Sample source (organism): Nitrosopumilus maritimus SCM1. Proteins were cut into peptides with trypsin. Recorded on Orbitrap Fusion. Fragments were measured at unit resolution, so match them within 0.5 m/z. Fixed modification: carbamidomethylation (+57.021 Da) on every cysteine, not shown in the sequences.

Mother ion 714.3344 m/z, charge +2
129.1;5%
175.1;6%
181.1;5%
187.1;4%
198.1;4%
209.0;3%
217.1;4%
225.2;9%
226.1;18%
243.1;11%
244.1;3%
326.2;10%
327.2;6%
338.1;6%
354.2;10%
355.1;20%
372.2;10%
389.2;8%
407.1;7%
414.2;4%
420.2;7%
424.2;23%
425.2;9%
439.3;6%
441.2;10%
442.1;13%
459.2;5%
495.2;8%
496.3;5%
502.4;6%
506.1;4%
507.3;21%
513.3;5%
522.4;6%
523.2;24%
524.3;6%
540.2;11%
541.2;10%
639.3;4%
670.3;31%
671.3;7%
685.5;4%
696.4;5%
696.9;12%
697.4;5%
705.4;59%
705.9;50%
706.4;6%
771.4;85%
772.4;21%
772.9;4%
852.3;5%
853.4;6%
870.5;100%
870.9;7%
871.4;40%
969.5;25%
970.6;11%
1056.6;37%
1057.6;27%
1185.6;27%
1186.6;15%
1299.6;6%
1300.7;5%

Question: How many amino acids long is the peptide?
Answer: It has 13 residues.

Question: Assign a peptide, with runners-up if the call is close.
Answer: QNESVVTYSGGMR
Posterior probability: 99%

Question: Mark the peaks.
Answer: y1 175.1, b2-H2O 225.2, b2-NH3 226.1, b2 243.1, b3-H2O 354.2, b3-NH3 355.1, b3 372.2, y4 420.2, b4-H2O 441.2, b4-NH3 442.1, b4 459.2, y5 507.3, b5-H2O 540.2, b6-H2O 639.3, y6 670.3, y6 M+1 671.3, p-H2O(2+) 705.4, y7 771.4, y7 M+1 772.4, y8-NH3 853.4, y8 870.5, y9 969.5, y9 M+1 970.6, y10 1056.6, y10 M+1 1057.6, y11 1185.6, y11 M+1 1186.6, y12 1299.6, y12 M+1 1300.7

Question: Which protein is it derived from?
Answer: Daunorubicin resistance ABC transporter ATPase subunit (Nmar_0475, A9A185), residues 129 to 141.

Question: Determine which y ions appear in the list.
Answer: y1, y4, y5, y6, y7, y8, y9, y10, y11 and y12.